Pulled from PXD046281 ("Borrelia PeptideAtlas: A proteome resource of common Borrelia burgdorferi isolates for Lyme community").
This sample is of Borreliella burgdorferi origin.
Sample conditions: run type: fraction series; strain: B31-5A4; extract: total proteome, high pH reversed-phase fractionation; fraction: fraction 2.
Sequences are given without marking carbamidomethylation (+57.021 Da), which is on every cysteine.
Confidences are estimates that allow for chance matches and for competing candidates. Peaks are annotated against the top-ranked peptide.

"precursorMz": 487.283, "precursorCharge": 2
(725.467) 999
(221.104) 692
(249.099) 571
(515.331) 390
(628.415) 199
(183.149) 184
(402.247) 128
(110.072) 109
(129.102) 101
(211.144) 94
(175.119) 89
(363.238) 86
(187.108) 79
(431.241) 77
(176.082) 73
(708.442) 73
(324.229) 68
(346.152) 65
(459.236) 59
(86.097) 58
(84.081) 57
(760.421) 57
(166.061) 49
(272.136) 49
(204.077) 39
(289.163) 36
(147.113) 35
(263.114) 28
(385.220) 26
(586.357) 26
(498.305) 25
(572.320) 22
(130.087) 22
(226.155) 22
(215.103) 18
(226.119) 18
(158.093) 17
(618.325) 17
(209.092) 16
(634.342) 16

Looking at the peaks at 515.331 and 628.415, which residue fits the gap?
Spacing 113.084 -> leucine or isoleucine (L/I), residue mass 113.084.

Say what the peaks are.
{"y1": 175.119, "y2": 289.163, "y3": 402.247, "y4": 515.331, "y5": 628.415, "y6": 725.467, "y6 2+": 363.238, "b2": 249.099, "b3": 346.152, "b4": 459.236, "b5": 572.320, "y1-NH3": 158.093, "y2-NH3": 272.136, "y3-NH3": 385.220, "y4-NH3": 498.305, "y6-NH3": 708.442, "a2": 221.104, "a4": 431.241, "int(PI-CO)": 183.149, "int(PI)": 211.144, "int(PIL)": 324.229, "imm L/I": 86.097, "imm H": 110.072}

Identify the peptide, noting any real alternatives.
(pyro)-EHPILLNR [99%]